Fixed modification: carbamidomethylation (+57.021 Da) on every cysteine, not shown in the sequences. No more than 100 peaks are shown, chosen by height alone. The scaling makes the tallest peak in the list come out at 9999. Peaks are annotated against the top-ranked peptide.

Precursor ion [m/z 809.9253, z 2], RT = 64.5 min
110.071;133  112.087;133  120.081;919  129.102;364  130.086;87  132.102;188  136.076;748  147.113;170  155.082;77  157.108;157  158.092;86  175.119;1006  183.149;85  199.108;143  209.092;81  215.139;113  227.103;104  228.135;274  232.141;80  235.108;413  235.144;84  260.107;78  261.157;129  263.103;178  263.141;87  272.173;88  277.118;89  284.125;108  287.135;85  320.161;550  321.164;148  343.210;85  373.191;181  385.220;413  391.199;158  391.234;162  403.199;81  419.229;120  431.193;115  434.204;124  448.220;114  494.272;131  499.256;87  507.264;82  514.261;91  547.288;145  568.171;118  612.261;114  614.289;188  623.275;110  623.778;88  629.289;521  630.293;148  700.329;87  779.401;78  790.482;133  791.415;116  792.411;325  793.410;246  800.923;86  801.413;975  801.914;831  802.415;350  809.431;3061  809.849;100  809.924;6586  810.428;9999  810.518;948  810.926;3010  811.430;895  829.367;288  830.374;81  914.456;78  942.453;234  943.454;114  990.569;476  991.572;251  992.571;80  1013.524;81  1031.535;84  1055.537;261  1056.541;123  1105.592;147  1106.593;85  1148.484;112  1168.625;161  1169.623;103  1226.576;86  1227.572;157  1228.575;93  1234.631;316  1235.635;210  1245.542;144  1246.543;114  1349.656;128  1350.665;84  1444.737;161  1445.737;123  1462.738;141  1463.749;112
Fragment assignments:
112.087,immonium R-NH3
120.081,immonium F
157.108,y1-H2O
158.092,y1-NH3
175.119,y1
277.118,internal FE
287.135,y2-NH3
385.220,b3
434.204,y3-NH3
514.261,b4
547.288,y4-NH3
612.261,b5-NH3
629.289,b5
630.293,b5 iso1
700.329,b6
790.482,y6
800.923,p-H2O++
801.413,p-NH3++
801.914,p-NH3++ iso1
802.415,p-NH3++ iso2
809.924,p++
810.428,p++ iso1
810.926,p++ iso2
811.430,p++ iso3
829.367,b7
830.374,b7 iso1
914.456,a8
942.453,b8
943.454,b8 iso1
990.569,y8
991.572,y8 iso1
992.571,y8 iso2
1055.537,b9
1056.541,b9 iso1
1105.592,y9
1106.593,y9 iso1
1168.625,b10
1169.623,b10 iso1
1234.631,y10
1235.635,y10 iso1
1349.656,y11
1350.665,y11 iso1
1444.737,b12
1445.737,b12 iso1
1462.738,y12
1463.749,y12 iso1
Putative peptide: RLDEDAEIILFER, probability 99%
PTMs: none
Formula: C71H115N19O24
Precursor mass error: -0.1 ppm
Cleavages seen: 11 of 12
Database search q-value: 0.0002
Order not shown by the fragments: F11-E12

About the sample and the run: The proteins underwent trypsin digestion. The instrument was Orbitrap Exploris 480, and the fragmentation method was HCD.